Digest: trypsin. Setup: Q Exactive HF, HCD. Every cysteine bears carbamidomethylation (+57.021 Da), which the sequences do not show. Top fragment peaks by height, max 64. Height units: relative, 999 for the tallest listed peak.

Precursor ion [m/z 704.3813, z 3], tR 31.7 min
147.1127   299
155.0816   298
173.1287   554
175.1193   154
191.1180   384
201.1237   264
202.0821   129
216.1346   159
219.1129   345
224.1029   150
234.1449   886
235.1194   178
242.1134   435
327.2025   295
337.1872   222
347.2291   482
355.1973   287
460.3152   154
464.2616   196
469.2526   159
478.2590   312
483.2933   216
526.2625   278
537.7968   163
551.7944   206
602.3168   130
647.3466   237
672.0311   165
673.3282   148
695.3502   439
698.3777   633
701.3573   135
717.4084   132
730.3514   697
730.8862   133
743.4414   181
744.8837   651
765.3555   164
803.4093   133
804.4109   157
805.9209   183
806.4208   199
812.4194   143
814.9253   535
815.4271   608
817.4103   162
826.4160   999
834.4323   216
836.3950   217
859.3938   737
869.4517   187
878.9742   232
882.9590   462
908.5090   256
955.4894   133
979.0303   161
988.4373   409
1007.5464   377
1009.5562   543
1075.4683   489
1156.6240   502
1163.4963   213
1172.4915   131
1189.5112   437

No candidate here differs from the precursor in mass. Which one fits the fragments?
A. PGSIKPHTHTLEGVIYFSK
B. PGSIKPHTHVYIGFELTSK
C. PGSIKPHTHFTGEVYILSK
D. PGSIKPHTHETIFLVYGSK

C - PGSIKPHTHFTGEVYILSK. Matching the b and y ions to the spectrum gives 14 for A, 14 for B, 24 for C and 14 for D.

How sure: 0.99
Annotation:
- b15++, 826.4160
- y2, 234.1449
- b14++, 744.8837
- prec-H2O+++, 698.3777
- y14++ isotope, 815.4271
- int SI-CO, 173.1287
- y9, 1009.5562
- y14++, 814.9253
- y10, 1156.6240
- y3, 347.2291
- b16++, 882.9590
- b13++, 695.3502
- b3, 242.1134
- y18++, 1007.5464
- b9++, 478.2590
- y1, 147.1127
- b2, 155.0816
- a4, 327.2025
- b4, 355.1973
- int SI, 201.1237
- y8, 908.5090
- y11++, 647.3466
- y15++, 878.9742
- b4-H2O, 337.1872
- b5, 483.2933
- b10++, 551.7944
- y14-H2O++ isotope, 806.4208
- int KPHT, 464.2616
- y14-H2O++, 805.9209
- int PH, 235.1194
- y18+++, 672.0311
- b15-H2O++, 817.4103
- y17++, 979.0303
- y2-H2O, 216.1346
- b9-H2O++, 469.2526
- y4, 460.3152
- b3-H2O, 224.1029
- b7, 717.4084
- b11++, 602.3168